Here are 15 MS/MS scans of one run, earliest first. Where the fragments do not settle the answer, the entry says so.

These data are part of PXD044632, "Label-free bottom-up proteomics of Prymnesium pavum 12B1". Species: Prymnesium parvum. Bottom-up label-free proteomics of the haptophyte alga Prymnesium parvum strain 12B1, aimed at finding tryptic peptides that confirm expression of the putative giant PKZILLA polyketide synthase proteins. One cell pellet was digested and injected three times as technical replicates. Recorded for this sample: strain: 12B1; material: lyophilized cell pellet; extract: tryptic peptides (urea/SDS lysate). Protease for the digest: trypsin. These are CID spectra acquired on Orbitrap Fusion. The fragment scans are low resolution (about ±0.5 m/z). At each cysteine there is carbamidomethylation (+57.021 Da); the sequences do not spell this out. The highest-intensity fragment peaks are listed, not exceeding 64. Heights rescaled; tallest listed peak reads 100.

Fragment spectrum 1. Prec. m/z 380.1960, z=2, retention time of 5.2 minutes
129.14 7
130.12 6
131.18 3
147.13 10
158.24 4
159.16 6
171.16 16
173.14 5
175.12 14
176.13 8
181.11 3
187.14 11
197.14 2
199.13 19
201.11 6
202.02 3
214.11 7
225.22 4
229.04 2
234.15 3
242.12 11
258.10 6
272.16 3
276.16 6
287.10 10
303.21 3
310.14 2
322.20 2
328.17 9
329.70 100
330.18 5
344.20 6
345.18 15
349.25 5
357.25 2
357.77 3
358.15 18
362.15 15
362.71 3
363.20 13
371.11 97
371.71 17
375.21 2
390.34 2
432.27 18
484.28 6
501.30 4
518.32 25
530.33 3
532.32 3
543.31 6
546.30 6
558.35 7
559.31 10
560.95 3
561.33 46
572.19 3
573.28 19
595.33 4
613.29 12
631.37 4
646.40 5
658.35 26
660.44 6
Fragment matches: y1 at 147.13 | y2 at 276.16 | y3 at 375.21 | y4 at 432.27 | y5 at 561.33 | y6 at 658.35 | y6 2+ at 329.70 | b2 at 199.13 | b3 at 328.17 | b5 at 484.28 | b6 at 613.29 | y1-H2O at 129.14 | y3-NH3 at 358.15 | y5-H2O at 543.31 | b2-H2O at 181.11 | b3-H2O at 310.14 | b6-H2O at 595.33 | a2 at 171.16 | prec-H2O 2+ at 371.11
Match: TPEGVEK [95%]
Formula: C32H54N8O13
Calculated mass: 758.3810 Da
Cleavages seen: 6 of 6
Precursor neutral mass: 758.377 Da
Order taken from the database: none

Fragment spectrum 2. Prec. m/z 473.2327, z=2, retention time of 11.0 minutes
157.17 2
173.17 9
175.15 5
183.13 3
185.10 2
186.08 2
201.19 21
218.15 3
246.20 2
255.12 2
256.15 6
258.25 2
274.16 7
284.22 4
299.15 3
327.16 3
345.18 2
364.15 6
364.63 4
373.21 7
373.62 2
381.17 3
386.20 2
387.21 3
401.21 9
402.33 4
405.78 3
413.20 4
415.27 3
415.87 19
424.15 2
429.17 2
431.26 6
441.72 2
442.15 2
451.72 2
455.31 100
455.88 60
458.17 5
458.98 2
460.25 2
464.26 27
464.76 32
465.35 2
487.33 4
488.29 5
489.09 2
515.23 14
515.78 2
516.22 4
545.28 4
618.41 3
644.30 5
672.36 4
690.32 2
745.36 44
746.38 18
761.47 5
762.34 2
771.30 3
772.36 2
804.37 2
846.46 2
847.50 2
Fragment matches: y1 at 175.15 | y3 at 401.21 | y4 at 515.23 | y5 at 644.30 | y6 at 745.36 | y6 2+ at 373.21 | y7 at 846.46 | b2 at 201.19 | b4 at 431.26 | b5 at 545.28 | b7 at 771.30 | b2-H2O at 183.13 | b3-H2O at 284.22 | b4-H2O at 413.20 | a2 at 173.17 | a3 at 274.16 | prec-H2O 2+ at 464.26 | y6 isotope at 746.38 | b7 isotope at 772.36
Match: VTTENPER [90%]
Formula: C38H64N12O16
Calculated mass: 944.4563 Da
Cleavages seen: 6 of 7
Precursor neutral mass: 944.451 Da
Order taken from the database: P6-E7

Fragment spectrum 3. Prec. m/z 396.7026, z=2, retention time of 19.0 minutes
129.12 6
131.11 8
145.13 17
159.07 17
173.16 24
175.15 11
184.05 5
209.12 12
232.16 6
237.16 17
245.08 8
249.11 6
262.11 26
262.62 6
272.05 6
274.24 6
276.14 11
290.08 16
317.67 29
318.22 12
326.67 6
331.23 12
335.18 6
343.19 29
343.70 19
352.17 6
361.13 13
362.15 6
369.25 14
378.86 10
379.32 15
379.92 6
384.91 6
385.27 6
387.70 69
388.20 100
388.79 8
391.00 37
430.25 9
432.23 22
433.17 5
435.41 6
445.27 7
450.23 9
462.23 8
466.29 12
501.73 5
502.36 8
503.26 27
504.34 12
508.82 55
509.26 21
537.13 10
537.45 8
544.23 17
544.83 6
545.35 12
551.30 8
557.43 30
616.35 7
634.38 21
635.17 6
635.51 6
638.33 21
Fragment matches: y1 at 175.15 | y2 at 232.16 | y3 at 331.23 | y4 at 432.23 | y5 at 503.26 | y6 at 634.38 | y6 2+ at 317.67 | b2 at 159.07 | b3 at 290.08 | b4 at 361.13 | b5 at 462.23 | y6-H2O at 616.35 | b3-H2O at 272.05 | b4-H2O at 343.19 | a2 at 131.11 | a3 at 262.11 | prec-H2O 2+ at 387.70 | y4 isotope at 433.17 | y5 isotope at 504.34
Match: SAMATVGR [90%]
Formula: C31H57N11O11S
Calculated mass: 791.3960 Da
Cleavages seen: 6 of 7
Precursor neutral mass: 791.391 Da
Order taken from the database: S1-A2

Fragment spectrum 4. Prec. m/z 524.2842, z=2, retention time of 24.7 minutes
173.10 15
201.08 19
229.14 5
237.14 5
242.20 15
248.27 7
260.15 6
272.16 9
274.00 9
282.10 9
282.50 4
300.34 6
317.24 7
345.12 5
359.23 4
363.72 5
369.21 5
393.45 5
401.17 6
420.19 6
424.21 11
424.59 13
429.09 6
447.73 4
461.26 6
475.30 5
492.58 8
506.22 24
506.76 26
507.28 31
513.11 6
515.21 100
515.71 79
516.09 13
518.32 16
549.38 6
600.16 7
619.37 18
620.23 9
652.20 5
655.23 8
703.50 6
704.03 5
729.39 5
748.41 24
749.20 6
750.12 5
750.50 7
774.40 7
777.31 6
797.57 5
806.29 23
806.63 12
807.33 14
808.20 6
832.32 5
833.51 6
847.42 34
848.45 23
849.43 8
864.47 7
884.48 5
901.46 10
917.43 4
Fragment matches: y3 at 317.24 | y5 at 518.32 | y6 at 619.37 | y7 at 748.41 | y8 at 847.42 | y8 2+ at 424.59 | b2 at 201.08 | b9 at 901.46 | y2-NH3 at 229.14 | b3-H2O at 282.10 | b9-NH3 at 884.48 | a2 at 173.10 | a3 at 272.16 | a4 at 401.17 | a8 at 774.40 | prec-H2O 2+ at 515.21 | y6 isotope at 620.23 | y8 isotope at 848.45
Match: VTVETSNAVK [90%]
Formula: C44H78N12O17
Calculated mass: 1046.5608 Da
Cleavages seen: 6 of 9
Precursor neutral mass: 1046.554 Da
Order taken from the database: V1-T2, S6-N7, A8-V9

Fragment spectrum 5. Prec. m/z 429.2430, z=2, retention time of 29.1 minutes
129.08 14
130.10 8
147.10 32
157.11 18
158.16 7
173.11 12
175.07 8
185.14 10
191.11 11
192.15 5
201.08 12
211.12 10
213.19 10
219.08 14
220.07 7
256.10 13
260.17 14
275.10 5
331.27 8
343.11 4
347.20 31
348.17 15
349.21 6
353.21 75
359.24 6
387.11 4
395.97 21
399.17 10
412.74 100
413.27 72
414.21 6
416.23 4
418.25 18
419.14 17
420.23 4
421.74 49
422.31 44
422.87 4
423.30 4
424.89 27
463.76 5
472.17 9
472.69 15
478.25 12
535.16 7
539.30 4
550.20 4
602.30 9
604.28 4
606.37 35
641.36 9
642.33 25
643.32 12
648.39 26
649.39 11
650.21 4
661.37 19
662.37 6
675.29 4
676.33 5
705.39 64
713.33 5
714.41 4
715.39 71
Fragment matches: none made
Match: unidentified
Precursor neutral mass: 856.471 Da

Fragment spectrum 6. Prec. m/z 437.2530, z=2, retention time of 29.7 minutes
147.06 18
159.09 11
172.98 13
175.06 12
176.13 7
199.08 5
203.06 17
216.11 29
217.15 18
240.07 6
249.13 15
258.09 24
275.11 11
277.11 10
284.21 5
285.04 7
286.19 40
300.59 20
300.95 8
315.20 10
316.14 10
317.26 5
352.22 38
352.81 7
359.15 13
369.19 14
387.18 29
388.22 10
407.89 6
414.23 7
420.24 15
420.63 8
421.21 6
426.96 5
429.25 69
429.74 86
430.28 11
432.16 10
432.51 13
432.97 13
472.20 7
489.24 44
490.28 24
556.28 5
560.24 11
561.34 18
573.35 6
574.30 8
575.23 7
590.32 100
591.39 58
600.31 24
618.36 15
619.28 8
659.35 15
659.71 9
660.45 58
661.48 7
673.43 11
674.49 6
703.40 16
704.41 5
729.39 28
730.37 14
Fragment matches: y1 at 147.06 | y2 at 275.11 | y5 at 574.30 | y6 at 673.43 | b4 at 429.25 | y5-H2O at 556.28 | y6 isotope at 674.49
Match: AEVEGLKK [65%]; alternatively LGLGTDGLK [15%]
Precursor neutral mass: 872.491 Da

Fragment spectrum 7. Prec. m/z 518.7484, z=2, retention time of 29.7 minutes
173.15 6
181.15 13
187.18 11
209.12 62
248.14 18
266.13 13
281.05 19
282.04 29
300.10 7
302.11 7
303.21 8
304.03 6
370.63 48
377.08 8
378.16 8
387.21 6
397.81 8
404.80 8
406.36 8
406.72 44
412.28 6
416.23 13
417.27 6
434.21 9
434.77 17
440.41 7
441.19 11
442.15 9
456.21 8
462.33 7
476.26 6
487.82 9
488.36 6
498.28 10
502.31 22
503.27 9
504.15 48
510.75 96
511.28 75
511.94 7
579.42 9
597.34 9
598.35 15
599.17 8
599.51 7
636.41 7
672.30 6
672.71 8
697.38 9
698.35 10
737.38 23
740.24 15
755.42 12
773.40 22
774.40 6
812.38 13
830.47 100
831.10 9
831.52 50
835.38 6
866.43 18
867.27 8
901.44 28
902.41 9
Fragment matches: none made
Match: unknown
Precursor neutral mass: 1035.482 Da

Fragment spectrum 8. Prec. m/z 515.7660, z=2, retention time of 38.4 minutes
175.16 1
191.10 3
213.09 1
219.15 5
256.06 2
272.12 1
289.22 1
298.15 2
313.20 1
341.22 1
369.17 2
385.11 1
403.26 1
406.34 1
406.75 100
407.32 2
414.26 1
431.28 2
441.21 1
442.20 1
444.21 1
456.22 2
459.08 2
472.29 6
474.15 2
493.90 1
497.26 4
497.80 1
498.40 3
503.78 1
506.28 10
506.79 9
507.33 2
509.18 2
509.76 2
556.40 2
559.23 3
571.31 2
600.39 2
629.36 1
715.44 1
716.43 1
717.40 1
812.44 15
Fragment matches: y4 at 472.29 | y5 at 600.39 | y7 at 812.44 | y7 2+ at 406.75 | b2 at 219.15 | b5 at 559.23 | a2 at 191.10 | prec-H2O 2+ at 506.28
Match: FAPDQPTVR [95%]
Formula: C46H71N13O14
Calculated mass: 1029.5243 Da
Cleavages seen: 3 of 8
Precursor neutral mass: 1029.517 Da
Order taken from the database: F1-A2, P3-D4, P6-R9

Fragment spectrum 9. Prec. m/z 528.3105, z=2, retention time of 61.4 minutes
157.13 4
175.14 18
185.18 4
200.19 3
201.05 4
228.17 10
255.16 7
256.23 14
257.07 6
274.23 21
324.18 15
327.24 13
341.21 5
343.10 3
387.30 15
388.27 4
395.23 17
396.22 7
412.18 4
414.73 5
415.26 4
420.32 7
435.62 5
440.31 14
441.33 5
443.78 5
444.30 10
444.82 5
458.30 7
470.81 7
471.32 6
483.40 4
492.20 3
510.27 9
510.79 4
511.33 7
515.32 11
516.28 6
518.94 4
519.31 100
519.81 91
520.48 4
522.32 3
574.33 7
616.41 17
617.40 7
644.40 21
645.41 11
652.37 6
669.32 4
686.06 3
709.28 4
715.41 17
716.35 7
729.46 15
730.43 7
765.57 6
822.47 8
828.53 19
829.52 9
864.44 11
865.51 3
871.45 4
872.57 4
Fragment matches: y1 at 175.14 | y2 at 274.23 | y3 at 387.30 | y4 at 458.30 | y6 at 616.41 | y7 at 729.46 | b2 at 185.18 | b4 at 327.24 | b5 at 440.31 | b8 at 669.32 | a3 at 228.17 | b3 or y2-H2O at 256.23 | prec-H2O 2+ at 519.31 | y3 isotope at 388.27 | y6 isotope at 617.40 | y7 isotope at 730.43
Match: SPAALSAAIVR [95%]
Formula: C46H82N14O14
Calculated mass: 1054.6135 Da
Cleavages seen: 7 of 10
Precursor neutral mass: 1054.606 Da
Order taken from the database: S1-P2, S6-A7

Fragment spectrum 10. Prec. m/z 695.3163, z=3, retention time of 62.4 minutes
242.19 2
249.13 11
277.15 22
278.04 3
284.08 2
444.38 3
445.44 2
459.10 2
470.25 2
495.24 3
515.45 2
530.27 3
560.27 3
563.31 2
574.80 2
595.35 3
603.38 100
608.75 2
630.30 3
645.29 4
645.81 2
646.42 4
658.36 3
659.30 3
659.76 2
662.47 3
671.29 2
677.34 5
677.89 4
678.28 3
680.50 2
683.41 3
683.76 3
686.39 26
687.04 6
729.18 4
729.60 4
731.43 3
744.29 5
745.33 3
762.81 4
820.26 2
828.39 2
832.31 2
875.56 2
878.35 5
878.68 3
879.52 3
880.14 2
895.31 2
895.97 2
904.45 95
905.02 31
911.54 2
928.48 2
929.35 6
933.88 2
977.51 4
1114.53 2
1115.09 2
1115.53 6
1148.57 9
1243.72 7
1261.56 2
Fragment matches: y5 at 530.27 | y6 at 659.30 | y14 2+ at 762.81 | y17 2+ at 904.45 | b2 at 277.15 | b5 at 560.27 | b9 2+ at 495.24 | a2 at 249.13 | b11 2+ or y17 3+ at 603.38
Match: FEPADADDKTDGYEAQLAK [95%]
Formula: C90H134N22O35
Calculated mass: 2082.9382 Da
Cleavages seen: 5 of 18
Precursor neutral mass: 2082.927 Da
Order taken from the database: F1-E2, P3-D5, A6-K9, T10-Y13, A15-K19

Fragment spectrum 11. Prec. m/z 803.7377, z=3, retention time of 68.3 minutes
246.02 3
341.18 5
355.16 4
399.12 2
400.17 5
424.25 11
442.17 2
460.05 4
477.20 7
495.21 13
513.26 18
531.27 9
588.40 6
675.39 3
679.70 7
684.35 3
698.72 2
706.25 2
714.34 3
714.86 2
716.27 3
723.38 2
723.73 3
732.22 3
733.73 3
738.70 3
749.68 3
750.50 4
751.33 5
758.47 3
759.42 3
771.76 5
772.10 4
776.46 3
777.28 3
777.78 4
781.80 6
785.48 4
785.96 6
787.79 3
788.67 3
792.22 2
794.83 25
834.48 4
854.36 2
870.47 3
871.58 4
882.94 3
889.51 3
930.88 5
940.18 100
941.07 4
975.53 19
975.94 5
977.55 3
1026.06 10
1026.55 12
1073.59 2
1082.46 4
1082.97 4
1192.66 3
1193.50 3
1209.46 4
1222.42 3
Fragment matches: y7 at 785.48 | y14 3+ at 495.21 | y16 2+ at 834.48 | y18 2+ at 940.18 | y19 2+ at 975.53 | y20 2+ at 1026.06 | b6 at 531.27 | b6-H2O at 513.26
Match: SASLTAPNGQAQQGVITSSLHDAR [90%]
Formula: C99H165N33O37
Calculated mass: 2408.2044 Da
Cleavages seen: 6 of 23
Precursor neutral mass: 2408.191 Da
Order taken from the database: S1-L4, P7-N8, G9-Q10, A11-T17, S18-R24

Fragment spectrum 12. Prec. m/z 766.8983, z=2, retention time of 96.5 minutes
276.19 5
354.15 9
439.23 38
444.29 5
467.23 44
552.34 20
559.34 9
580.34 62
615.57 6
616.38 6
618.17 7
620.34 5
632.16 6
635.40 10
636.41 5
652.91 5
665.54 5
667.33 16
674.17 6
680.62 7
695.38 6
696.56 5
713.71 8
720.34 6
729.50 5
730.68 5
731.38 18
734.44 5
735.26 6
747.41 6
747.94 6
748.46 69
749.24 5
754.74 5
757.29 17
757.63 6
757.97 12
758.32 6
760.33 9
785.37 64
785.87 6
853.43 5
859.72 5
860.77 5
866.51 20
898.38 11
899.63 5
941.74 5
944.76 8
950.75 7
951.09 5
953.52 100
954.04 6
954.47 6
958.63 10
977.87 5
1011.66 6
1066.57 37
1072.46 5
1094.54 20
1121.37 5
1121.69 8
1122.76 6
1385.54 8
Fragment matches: y5 at 559.34 | y7 at 785.37 | y8 at 898.38 | y9 at 1011.66 | b5 at 635.40 | b6 at 748.46 | y4-H2O at 444.29 | b5-NH3 at 618.17 | b6-NH3 at 731.38 | prec-H2O 2+ at 757.97 | b5 isotope at 636.41
Match: FLNM[Oxidation]LIPEPDISK [50%]
Precursor neutral mass: 1531.782 Da

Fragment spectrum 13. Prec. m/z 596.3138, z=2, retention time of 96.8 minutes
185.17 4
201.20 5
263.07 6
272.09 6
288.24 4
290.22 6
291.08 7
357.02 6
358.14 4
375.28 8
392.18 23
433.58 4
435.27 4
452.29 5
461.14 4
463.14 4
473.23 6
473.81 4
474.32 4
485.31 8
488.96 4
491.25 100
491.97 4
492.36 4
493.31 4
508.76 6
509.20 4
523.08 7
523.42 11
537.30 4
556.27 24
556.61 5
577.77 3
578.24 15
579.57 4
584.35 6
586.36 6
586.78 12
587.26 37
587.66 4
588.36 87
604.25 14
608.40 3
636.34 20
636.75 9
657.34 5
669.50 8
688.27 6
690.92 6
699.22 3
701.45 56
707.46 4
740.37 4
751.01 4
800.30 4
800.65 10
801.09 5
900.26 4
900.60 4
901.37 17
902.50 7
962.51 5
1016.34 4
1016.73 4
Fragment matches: none made
Match: no confident match
Precursor neutral mass: 1190.613 Da

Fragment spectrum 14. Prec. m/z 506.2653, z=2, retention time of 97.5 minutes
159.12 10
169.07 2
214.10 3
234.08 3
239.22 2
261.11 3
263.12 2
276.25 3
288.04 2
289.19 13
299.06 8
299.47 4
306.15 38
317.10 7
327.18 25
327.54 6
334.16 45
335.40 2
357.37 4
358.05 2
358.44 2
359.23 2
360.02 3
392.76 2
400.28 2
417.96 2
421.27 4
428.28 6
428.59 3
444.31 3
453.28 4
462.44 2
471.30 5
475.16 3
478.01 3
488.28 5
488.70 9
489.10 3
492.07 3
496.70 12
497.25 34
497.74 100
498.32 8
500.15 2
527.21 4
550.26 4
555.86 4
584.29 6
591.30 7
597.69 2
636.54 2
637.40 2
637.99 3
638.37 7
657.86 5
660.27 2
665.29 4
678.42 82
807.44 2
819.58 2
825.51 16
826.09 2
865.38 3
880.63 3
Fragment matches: none made
Match: unassigned
Precursor neutral mass: 1010.516 Da

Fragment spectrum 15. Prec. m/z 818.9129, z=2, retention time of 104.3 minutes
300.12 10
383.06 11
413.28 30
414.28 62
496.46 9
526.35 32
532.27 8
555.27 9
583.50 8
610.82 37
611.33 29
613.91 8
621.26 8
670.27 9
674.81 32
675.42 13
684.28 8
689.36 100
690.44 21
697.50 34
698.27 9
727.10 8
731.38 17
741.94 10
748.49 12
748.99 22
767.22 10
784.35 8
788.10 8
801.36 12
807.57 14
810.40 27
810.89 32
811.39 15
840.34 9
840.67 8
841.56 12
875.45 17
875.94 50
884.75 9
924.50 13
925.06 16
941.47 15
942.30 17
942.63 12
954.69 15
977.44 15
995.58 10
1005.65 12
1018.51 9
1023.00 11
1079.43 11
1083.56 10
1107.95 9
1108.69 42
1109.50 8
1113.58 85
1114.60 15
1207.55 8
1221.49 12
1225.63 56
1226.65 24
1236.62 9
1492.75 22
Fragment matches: none made
Match: no peptide assigned
Precursor neutral mass: 1635.811 Da